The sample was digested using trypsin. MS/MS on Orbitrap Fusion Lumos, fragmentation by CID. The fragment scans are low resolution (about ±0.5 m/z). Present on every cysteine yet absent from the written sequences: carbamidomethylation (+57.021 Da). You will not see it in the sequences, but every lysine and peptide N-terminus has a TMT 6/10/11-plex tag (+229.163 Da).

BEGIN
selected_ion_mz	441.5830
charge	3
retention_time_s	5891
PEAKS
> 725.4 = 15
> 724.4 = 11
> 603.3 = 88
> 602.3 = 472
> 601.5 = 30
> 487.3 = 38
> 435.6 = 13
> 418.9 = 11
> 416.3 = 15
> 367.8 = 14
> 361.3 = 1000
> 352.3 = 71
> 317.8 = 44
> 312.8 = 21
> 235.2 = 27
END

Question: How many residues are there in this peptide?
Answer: Residue count: 11.

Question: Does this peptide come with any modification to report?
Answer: No, none to report.

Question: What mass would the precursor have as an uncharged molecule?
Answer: The calculation (m/z − 1.00728) × 3 returns 1321.727 Da.

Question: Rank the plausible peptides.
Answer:
  SGLDPHALAGR, probability 0.99

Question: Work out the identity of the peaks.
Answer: y6++ = 312.8; y7-H2O++ = 352.3; y7++ = 361.3; y4+ = 416.3; b4+ = 602.3; b4+ isotope = 603.3

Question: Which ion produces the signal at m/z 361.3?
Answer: The identity of the m/z 361.3 peak is y7++: the last 7 residues (PHALAGR), charge 2+.